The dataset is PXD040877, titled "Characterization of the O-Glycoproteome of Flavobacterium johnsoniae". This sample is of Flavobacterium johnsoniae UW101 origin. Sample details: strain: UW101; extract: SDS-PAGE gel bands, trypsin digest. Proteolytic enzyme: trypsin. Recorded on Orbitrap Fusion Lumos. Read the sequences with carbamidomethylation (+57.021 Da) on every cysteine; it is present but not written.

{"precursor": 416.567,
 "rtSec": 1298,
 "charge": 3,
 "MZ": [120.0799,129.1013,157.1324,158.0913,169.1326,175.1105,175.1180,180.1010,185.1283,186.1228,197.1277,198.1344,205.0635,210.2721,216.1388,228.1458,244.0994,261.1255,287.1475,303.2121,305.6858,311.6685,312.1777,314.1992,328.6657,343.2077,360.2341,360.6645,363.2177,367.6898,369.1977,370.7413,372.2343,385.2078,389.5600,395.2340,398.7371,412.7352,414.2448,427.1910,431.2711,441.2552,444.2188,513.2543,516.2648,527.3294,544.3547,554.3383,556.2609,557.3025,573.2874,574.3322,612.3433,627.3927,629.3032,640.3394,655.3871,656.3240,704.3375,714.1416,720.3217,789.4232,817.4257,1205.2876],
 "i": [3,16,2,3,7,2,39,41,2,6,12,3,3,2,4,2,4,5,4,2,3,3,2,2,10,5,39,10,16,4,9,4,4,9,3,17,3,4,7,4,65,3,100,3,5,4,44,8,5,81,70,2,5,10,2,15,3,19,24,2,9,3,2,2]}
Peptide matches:
1) RATDLM(+15.99)LAGKR (high, 99%)
Mods: oxidation on M6; Calculated mass: 1246.6816 Da; Intensity explained: 60%; Bonds covered: 8 of 10; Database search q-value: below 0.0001; Source protein: Adenosylhomocysteinase (ahcY, A5FJK3); Protein positions: 211-221; Species: Flavobacterium johnsoniae; Observed mass: 1246.679 Da; Order not shown by the fragments: R1-A2, T3-D4
Fragment annotation: y1 +R (175.1180) | y2 +K (303.2121) | y3 +G (360.2341) | y4 +A (431.2711) | y4++ (216.1388) | y5 +L (544.3547) | b2 +RA (228.1458) | b4 +TD (444.2188) | b5 +L (557.3025) | b6 +M(+15.99) (704.3375) | b7 +L (817.4257) | y1-NH3 (158.0913) | y3-NH3 (343.2077) | y4-NH3 (414.2448) | y5-NH3 (527.3294) | y6-CH4SO (627.3927) | b4-NH3 (427.1910) | b6-CH4SO (640.3394) | a7 (789.4232) | precursor-CH4SO+++ (395.2340) | int(LA-CO) (157.1324) | int(LA) (185.1283) | int(GK) (186.1228)
Likely also present: LM(+15.99)GFGHR, 2+, precursor 417.21. Ions: b2 (261.1255) | y2 (312.1777) | y3 (369.1977) | y4 (516.2648) | y5 (573.2874) | y6 (720.3217)